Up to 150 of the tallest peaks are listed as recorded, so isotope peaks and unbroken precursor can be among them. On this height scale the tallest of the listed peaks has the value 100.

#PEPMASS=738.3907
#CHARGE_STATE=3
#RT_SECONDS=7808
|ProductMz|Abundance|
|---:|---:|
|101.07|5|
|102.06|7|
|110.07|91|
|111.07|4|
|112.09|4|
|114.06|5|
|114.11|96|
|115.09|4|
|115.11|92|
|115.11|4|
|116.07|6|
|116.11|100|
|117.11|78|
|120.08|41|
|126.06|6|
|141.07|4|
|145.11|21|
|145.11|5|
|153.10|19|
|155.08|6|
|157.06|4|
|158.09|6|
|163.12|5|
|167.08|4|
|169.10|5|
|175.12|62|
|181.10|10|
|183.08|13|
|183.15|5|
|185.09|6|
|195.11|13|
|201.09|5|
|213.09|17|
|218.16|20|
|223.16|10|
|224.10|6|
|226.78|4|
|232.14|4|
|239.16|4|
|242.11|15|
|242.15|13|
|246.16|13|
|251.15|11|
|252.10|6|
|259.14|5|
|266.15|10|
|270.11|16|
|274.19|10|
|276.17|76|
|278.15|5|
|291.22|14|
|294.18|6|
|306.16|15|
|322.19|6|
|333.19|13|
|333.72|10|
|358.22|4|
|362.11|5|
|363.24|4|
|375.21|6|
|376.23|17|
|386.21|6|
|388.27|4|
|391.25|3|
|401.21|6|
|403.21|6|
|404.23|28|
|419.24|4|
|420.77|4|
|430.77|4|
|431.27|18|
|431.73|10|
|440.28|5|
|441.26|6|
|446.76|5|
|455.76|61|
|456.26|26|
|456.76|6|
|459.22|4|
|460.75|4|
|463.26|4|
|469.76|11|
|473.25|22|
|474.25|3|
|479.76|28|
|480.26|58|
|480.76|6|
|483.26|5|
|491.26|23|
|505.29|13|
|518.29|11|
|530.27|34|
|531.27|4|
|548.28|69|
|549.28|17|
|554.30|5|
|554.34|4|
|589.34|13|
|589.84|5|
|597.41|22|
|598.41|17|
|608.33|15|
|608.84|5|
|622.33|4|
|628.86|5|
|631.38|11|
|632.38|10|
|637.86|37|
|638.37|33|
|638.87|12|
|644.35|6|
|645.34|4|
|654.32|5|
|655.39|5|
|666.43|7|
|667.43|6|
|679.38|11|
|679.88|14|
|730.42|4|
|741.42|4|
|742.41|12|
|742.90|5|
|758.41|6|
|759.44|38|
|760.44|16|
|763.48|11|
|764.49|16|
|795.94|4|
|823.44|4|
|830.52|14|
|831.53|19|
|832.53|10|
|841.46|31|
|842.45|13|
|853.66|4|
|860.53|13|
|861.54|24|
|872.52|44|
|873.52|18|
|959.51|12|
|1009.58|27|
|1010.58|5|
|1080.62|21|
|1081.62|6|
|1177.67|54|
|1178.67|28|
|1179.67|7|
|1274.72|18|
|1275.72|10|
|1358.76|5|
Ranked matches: {"[iTRAQ4plex]-TSASGPLT[Phospho]PPAHLQLLETR": "99%"}
Formula: C91[13C]3H158N26[15N]O32P
Theoretical neutral mass: 2212.1375 Da
Intensity explained: 68%
Bonds covered: 17 of 18
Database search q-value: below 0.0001
Organism: Mus musculus
Peaks accounted for: 101.07 = imm. Q | 102.06 = imm. E | 110.07 = imm. H | 111.07 = imm. H 13C | 112.09 = imm. R-NH3 | 114.11 = reporter | 115.11 = reporter | 115.11 = reporter | 116.11 = reporter | 117.11 = reporter | 145.11 = cleaved tag | 155.08 = int. GP | 158.09 = y1-NH3 | 169.10 = int. PA | 175.12 = y1 | 195.11 = int. PP | 218.16 = a1 | 223.16 = int. HL-CO | 224.10 = int. SGP-H2O | 242.11 = int. SGP | 242.15 = int. LQ | 246.16 = b1 | 251.15 = int. HL | 259.14 = y2-NH3 | 266.15 = int. PPA | 276.17 = y2 | 306.16 = int. PAH | 322.19 = int. AHL | 333.19 = b2 | 376.23 = a3 | 386.21 = b3-H2O | 403.21 = int. PPAH | 404.23 = b3 | 419.24 = int. PAHL | 463.26 = a4 | 473.25 = b4-H2O | 474.25 = b4-H2O 13C | 491.26 = b4 | 505.29 = y8²⁺ | 518.29 = y4 | 530.27 = b5-H2O | 531.27 = b5-H2O 13C | 548.28 = b5 | 549.28 = b5 13C | 589.34 = y10²⁺ | 589.84 = y10²⁺ 13C | 622.33 = b12-H3PO4²⁺ | 628.86 = y11-H2O²⁺ | 631.38 = y5 | 637.86 = y11²⁺ | 638.37 = y11²⁺ 13C | 638.87 = y11²⁺ 13C2 | 644.35 = int. PPAHLQ | 645.34 = b6 | 679.38 = y12-H3PO4²⁺ | 679.88 = y12-H3PO4²⁺ 13C | 730.42 = a7 | 741.42 = y6-H2O | 742.41 = y6-NH3 | 742.90 = b14-H3PO4²⁺ | 758.41 = b7 | 759.44 = y6 | 760.44 = y6 13C | 841.46 = b8-H3PO4 | 842.45 = b8-H3PO4 13C | 872.52 = y7 | 873.52 = y7 13C | 1009.58 = y8 | 1010.58 = y8 13C | 1080.62 = y9 | 1081.62 = y9 13C | 1177.67 = y10 | 1178.67 = y10 13C | 1179.67 = y10 13C2 | 1274.72 = y11 | 1275.72 = y11 13C

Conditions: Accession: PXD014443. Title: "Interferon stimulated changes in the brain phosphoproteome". The material is from Mus musculus. The sample: material: primary astrocytes; extract: singly phosphorylated peptides; fraction: 2. Proteolytic enzyme: trypsin. The mass spectrometer was Q Exactive.